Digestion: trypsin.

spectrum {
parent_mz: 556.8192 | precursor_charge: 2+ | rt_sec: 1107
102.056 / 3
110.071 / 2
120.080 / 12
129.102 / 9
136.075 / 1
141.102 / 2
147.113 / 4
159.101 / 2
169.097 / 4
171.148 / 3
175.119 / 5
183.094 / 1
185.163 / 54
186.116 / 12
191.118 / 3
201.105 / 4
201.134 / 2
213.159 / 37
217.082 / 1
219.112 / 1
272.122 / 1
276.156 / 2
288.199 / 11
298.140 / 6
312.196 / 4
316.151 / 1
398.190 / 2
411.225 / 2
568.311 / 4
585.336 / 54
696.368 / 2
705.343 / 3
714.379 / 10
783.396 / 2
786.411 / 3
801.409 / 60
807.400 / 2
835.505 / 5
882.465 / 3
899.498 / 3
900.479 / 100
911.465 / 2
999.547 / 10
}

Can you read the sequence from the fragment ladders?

The 2+ precursor at m/z 556.8192 corresponds to a neutral mass of 1111.624 Da.

y ions in order from the C-terminus, measured from water plus a proton (19.018):
y1 175.119: +156.101 = R
y2 288.199: +113.080 = L/I
y? 585.336: +297.137 = residues not identified by this step
y? 714.379: +129.043 = E
y? 801.409: +87.030 = S
y? 900.479: +99.070 = V
y? 999.547: +99.068 = V
Subtracting the last y ion from MH+: 113.08 = L/I

Partial sequence: LVVSE<gap 297.137>LR. Each L may be isoleucine.

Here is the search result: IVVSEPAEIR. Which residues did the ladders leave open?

297.137: PAE, 297.132 by calculation
Total: 1111.624 Da calculated, 1111.624 Da from the precursor.

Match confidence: 0.99
Matched peaks: 102.056 -> E immonium; 141.102 -> internal PA-CO; 169.097 -> internal PA; 175.119 -> y1; 185.163 -> a2; 213.159 -> b2; 217.082 -> internal SE; 288.199 -> y2; 298.140 -> internal EPA; 316.151 -> internal VSE; 411.225 -> internal PAEI; 568.311 -> y5-NH3; 585.336 -> y5; 696.368 -> y6-H2O; 714.379 -> y6; 783.396 -> y7-H2O; 801.409 -> y7; 882.465 -> y8-H2O; 900.479 -> y8; 999.547 -> y9